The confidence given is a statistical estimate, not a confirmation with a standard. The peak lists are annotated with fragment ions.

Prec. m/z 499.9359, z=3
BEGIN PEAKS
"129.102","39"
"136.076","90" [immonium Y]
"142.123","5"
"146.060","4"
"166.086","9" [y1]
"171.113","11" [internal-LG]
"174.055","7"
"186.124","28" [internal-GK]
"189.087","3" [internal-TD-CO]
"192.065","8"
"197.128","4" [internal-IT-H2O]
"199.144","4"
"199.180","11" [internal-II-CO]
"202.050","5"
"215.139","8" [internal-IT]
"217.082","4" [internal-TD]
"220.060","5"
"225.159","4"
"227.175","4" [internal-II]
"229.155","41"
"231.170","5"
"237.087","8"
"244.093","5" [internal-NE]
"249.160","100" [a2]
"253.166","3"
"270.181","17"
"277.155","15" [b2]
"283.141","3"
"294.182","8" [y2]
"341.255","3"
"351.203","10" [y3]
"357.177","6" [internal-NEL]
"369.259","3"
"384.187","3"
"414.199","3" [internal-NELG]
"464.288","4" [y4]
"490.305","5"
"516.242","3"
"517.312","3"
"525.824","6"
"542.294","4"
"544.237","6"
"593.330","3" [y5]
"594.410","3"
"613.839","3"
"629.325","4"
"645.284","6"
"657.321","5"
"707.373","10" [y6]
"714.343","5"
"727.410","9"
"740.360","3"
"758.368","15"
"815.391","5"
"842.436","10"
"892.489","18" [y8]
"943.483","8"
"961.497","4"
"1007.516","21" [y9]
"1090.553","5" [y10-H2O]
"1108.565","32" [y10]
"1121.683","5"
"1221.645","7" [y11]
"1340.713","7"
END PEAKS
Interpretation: YIITDGKNELGKF - high
Mods: none | Calculated mass: 1496.7875 Da | Intensity explained: 59% | Cleavages seen: 10 of 12 | Source protein: SCP2 domain-containing protein (dhs-28, Q21481) | Protein positions: 348-360

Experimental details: Source organism: Caenorhabditis elegans. Experimental condition: strain: syp-4::ha(ie29); gfp::cosa-1(meIs8); genotype: HA-tagged SYP-4, GFP-tagged COSA-1; material: meiotic nuclei from germline; time: young adult (48 hours after L1); medium: peptone-enriched nematode growth medium with E. coli OP50; treatment: bait: anti-HA antibody (SYP-4::HA); extract: anti-HA immunoprecipitation, in-gel digestion. Proteolysis: chymotrypsin.